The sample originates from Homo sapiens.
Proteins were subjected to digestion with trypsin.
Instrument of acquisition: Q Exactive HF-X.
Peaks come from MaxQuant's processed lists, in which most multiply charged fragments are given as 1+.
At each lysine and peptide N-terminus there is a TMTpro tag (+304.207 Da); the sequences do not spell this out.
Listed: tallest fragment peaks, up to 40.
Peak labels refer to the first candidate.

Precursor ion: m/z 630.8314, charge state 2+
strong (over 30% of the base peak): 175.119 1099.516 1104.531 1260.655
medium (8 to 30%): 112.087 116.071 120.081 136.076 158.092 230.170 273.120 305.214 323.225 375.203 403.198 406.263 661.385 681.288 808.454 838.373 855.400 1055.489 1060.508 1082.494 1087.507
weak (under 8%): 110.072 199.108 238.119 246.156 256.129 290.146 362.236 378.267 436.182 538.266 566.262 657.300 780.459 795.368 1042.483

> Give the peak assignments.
{"y1": 175.119, "y2": 290.146, "y5": 657.300, "y7": 855.400, "b1": 406.263, "b4": 661.385, "b5": 808.454, "y1-NH3": 158.092, "y2-NH3": 273.120, "y3-NH3": 436.182, "y7-NH3": 838.373, "a1": 378.267, "a5": 780.459, "parent": 1260.655, "internal PTG-H2O": 238.119, "internal PTG": 256.129, "internal PTGF": 403.198, "internal PTGFY": 566.262, "internal PTGFYD": 681.288, "R-NH3 immonium": 112.087, "F immonium": 120.081, "Y immonium": 136.076, "tag ion": 305.214}

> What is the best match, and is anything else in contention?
{"TPTGFYDR": "99%"}

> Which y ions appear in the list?
y1, y2, y5 and y7.

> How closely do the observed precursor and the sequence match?
Expected m/z 630.8308; deviation +0.9 ppm.

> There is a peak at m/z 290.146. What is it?
At m/z 290.146: y2, corresponding to the last 2 residues (DR), charge 1+.

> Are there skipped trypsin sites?
It has none.